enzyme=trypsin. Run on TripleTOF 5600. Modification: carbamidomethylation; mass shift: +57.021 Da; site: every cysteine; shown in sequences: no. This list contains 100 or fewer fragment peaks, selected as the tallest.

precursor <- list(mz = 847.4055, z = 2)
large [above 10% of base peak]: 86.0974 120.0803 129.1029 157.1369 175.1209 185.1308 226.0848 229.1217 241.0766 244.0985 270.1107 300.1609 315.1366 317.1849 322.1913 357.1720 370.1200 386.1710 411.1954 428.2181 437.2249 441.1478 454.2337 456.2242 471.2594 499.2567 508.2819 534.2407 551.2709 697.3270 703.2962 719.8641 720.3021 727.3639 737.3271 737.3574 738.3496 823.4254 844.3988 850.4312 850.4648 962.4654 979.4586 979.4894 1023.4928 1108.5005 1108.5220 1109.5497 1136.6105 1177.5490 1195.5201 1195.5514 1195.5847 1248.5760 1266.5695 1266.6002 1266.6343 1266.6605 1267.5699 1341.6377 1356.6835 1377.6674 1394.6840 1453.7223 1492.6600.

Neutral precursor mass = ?
1692.796 Da; that is (m/z − 1.00728) times 2.

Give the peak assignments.
175.1209 y1 | 322.1913 y2 | 850.4312 y6 | 1108.5220 y8 | 1195.5514 y9 | 1266.6002 y10 | 185.1308 b2 | 300.1609 b3 | 428.2181 b4 | 499.2567 b5 | 534.2407 y4-NH3 | 1177.5490 y9-H2O | 1248.5760 y10-H2O | 1492.6600 y12-NH3 | 411.1954 b4-NH3 | 697.3270 b7-H2O | 157.1369 a2 | 471.2594 a5 | 86.0974 immonium L/I | 120.0803 immonium F

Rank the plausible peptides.
#1 ALDQASEEIWNDFR (0.99)

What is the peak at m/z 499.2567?
What appears at m/z 499.2567 is b5, namely the first 5 residues (ALDQA), charge 1+.